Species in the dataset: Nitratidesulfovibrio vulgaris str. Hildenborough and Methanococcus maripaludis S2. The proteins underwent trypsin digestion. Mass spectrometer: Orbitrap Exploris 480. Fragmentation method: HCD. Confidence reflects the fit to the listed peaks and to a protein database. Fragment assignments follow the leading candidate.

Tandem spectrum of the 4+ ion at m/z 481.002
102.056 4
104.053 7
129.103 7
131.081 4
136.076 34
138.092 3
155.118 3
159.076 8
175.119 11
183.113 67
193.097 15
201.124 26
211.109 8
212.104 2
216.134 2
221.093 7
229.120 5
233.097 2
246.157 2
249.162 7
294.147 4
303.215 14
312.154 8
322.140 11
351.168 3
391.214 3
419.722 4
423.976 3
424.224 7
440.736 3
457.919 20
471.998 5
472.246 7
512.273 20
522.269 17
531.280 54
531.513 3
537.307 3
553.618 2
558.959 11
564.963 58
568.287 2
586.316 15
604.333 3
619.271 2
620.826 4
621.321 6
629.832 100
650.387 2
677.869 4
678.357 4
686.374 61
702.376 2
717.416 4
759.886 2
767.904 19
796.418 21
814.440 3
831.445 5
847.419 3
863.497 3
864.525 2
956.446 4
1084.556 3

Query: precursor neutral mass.
A neutral mass of 1919.979 Da follows from (m/z − 1.00728) × 4.

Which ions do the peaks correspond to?
y1 175.119, y2 303.215, y6++ 440.736, y7++ 522.269, y8++ 586.316, y8+++ 391.214, y9++ 629.832, y10++ 686.374, y10+++ 457.919, y11++ 767.904, y11+++ 512.273, y12++ 796.418, y12+++ 531.280, y13+++ 564.963, y13++++ 423.976, b2 229.120, y9-H2O++ 620.826, y9-NH3++ 621.321, b2-H2O 211.109, b3-H2O 312.154, a1 102.056, a2 201.124, internal TG-CO 131.081, internal TG 159.076, internal GY-CO 193.097, internal SK 216.134, internal GY 221.093, internal TGY 322.140, Imm-Y 136.076, y13++++ isotope 424.224

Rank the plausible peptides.
#1 EVTGYISKYERYEKR 0.99